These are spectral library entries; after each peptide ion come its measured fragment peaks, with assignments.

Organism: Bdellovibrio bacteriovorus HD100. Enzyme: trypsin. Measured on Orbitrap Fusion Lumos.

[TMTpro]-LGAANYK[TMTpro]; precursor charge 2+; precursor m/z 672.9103
226.82[64] | 226.83[13] |
230.17[13] | 232.18[5] |
233.18[12] | 243.39[5] |
305.21[22] <intact tag> | 321.21[10] |
378.23[4] | 388.29[8] |
390.30[21] <a1> | 418.30[39] <b1> |
451.32[29] <y1> | 475.32[18] <b2> |
518.36[6] <a3> | 546.36[22] <b3> |
569.31[5] | 614.38[21] <y2> |
617.39[20] <b4> | 655.39[49] |
663.90[4] <p-H2O 2+> | 664.40[6] <p-NH3 2+> |
728.43[22] <y3> | 731.44[24] <b5> |
766.38[5] | 799.47[16] <y4> |
866.50[6] <a6> | 870.50[6] <y5> |
894.50[17] <b6> | 912.51[6] |
927.52[41] <y6> | 952.50[5] |
1040.60[6] | 1112.64[9] |
1115.65[8] | 1166.66[14] |
1183.68[100] | 1188.69[30] |
1189.70[34] | 1190.69[38]
How sure: confident

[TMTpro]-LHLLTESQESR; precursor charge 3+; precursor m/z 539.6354
110.07[36] <immonium H> | 226.82[37] |
233.18[10] | 262.15[12] <y2> |
264.18[20] | 278.18[89] <b2 2+> |
305.21[20] <intact tag> | 323.22[11] |
334.72[22] <b3 2+> | 388.29[16] |
390.30[12] <a1> | 404.28[17] |
418.30[98] <b1> | 451.32[11] |
508.34[23] | 513.33[16] |
527.36[13] <a2> | 555.36[67] <b2> |
560.29[12] | 604.37[10] |
606.28[30] <y5> | 606.36[10] |
663.88[12] | 671.40[13] |
689.44[9] | 728.44[27] |
732.46[17] | 735.33[25] <y6> |
836.37[66] <y7> | 899.52[11] |
916.54[62] | 917.54[100] |
919.53[14] | 921.55[19] |
923.54[8] | 931.45[9] <y8-H2O> |
949.46[46] <y8> | 1062.54[9] <y9> |
1294.73[10] | 1296.73[9]
How sure: confident

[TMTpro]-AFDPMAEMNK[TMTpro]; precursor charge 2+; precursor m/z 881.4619
226.82[38] | 230.17[8] |
268.16[10] | 305.21[11] <intact tag> |
358.70[13] | 376.25[11] <b1> |
405.14[8] | 415.24[12] |
419.26[6] | 423.15[12] |
443.75[53] | 451.32[16] <y1> |
486.29[6] | 500.29[35] |
548.30[14] | 548.37[11] |
549.37[17] | 549.83[15] |
565.36[8] <y2> | 619.34[71] |
638.35[52] <b3> | 666.31[10] |
696.41[9] <y3> | 713.44[8] |
718.40[9] | 794.37[17] |
825.45[6] <y4> | 829.47[19] |
866.44[6] <b5> | 886.49[100] |
896.48[7] <y5> | 971.59[9] |
999.58[68] | 1066.52[9] <b7> |
1098.65[46] | 1124.58[37] <y7> |
1600.79[15] | 1605.80[6] |
1606.80[7] | 1607.80[8]
How sure: confident

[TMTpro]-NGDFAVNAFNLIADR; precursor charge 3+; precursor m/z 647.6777
110.07[12] | 120.08[23] <immonium F> |
175.12[15] <y1> | 203.44[7] |
226.81[26] | 226.83[100] |
243.36[7] | 274.19[19] |
388.29[7] | 391.30[6] |
418.23[7] | 420.16[6] |
434.25[7] | 451.32[97] |
548.37[37] | 591.31[43] <b3> |
629.43[17] | 701.39[16] <y6> |
719.42[10] | 738.37[32] <b4> |
759.40[12] | 809.41[45] <b5> |
848.46[18] <y7> | 858.47[10] |
919.49[9] <y8> | 979.61[7] |
1033.54[17] <y9> | 1207.02[8] |
1247.94[7] | 1414.37[7]
How sure: confident